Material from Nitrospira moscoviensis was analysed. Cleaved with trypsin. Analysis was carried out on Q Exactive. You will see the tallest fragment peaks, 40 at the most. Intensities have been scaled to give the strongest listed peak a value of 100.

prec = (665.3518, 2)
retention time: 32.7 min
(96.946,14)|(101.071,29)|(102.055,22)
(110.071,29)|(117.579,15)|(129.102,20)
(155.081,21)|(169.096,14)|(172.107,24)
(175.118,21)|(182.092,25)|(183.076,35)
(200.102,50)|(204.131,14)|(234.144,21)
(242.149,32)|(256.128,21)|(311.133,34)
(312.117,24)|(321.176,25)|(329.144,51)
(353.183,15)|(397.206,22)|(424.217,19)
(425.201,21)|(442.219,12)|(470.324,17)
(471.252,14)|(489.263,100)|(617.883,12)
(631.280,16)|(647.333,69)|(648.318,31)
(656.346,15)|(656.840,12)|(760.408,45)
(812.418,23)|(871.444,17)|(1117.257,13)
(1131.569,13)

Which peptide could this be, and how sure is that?
QAEIQLGTPASSK
Estimated probability: 0.99

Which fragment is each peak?
y5 489.263
y7 647.333
b3 329.144
b2 200.102
y8 760.408
b2-NH3 183.076
b3-H2O 311.133
IQ internal 242.149
a1 101.071
b2-H2O 182.092
y3 321.176
a2 172.107
b3-NH3 312.117
immonium E 102.055
y2 234.144
b4-NH3 425.201
GTP internal 256.128
y1-H2O 129.102
b4-H2O 424.217
y9-NH3 871.444
p-H2O 2+ 656.346
y5-H2O 471.252
PA internal 169.096
p-NH3 2+ 656.840

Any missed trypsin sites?
No site was missed.

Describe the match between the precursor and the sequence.
Referenced to the computed m/z of 665.3541, the error is -3.4 ppm.

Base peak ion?
At m/z 489.263 the ion is y5, which denotes the last 5 residues (PASSK), charge 1+.

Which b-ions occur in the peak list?
b2 and b3.